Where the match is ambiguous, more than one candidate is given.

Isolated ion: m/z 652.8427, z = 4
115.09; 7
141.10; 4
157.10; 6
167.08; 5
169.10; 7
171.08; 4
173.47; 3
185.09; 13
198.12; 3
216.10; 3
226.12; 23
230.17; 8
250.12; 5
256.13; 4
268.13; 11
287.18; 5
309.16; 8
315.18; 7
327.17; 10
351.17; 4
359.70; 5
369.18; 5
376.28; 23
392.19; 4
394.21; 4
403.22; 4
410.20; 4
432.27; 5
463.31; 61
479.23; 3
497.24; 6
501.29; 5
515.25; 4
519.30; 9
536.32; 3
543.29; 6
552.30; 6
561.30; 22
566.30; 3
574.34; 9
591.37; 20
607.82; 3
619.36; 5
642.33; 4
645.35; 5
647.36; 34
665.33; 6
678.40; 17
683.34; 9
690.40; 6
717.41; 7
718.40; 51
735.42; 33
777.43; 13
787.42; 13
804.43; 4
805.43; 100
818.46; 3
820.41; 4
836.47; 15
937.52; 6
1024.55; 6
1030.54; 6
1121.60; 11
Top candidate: [+229.1629]-TTSQASPQTTSPAPSTTGSQSK[+229.1629] [99%]
Modifications: a TMT 6/10/11-plex tag on the N-terminus and a TMT 6/10/11-plex tag on K22
Formula: C102[13C]8H184N28[15N]2O42
Calculated mass: 2607.3393 Da
Precursor error: +0.9 ppm
Share of listed intensity explained: 84%
Bonds covered: 16 of 21
Measured neutral mass: 2607.342 Da
Residues the ladder does not order: T1-T2, P7-Q8, T9-S11, P12-A13
Identified fragments: int(PA-28) at 141.10; int(SP-28) at 157.10; int(SP-18) at 167.08; int(PA) at 169.10; int(SP) at 185.09; int(PQ-28) at 198.12; int(SQ) at 216.10; int(PQ) at 226.12; whole tag at 230.17; int(ASP) at 256.13; y3-18(2+) at 287.18; int(PQT-18) at 309.16; int(PQT) at 327.17; y5-17(2+) at 359.70; y1 at 376.28; b2 at 432.27; y2 at 463.31; b3-18 at 501.29; int(PQTTS) at 515.25; b3 at 519.30; y9-18(2+) at 552.30; y9(2+) at 561.30; y3-17 at 574.34; y3 at 591.37; a4 at 619.36; y11(2+) at 645.35; b4 at 647.36; y4 at 678.40; a5 at 690.40; y5-18 at 717.41; b5 at 718.40; y5 at 735.42; a6 at 777.43; b6-18 at 787.42; b6 at 805.43; y6-18 at 818.46; y6 at 836.47; y7 at 937.52; y8 at 1024.55; b8 at 1030.54; y9 at 1121.60

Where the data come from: The biological material was derived from Thermochaetoides thermophila. Sample conditions: strain: CGMCC 3.17990; material: mycelium; medium: CCM medium; time: 3 days growth; temperature: 30, 50 and 55 °C mixed in one TMT set; fraction: 4. Digestion protease: trypsin. For these measurements the instrument was Q Exactive Plus and fragmentation was done by HCD.